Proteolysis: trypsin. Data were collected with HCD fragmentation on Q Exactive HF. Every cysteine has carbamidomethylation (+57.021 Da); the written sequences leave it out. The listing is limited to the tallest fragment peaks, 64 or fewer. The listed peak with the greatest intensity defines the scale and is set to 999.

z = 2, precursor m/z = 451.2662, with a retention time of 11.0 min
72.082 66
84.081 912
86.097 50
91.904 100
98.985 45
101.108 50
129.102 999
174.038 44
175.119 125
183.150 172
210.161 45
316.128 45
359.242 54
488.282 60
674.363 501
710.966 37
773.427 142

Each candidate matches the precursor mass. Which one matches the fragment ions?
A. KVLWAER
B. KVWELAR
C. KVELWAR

B = KVWELAR. Matched b and y ions by option: 3 for A, 5 for B and 3 for C.

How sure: almost certain
Marked peaks: immonium K-NH3 at 84.081, y5 at 674.363, y6 at 773.427, y1 at 175.119, immonium V at 72.082, y4 at 488.282, y3 at 359.242, a1 at 101.108, immonium L/I at 86.097, b2-H2O at 210.161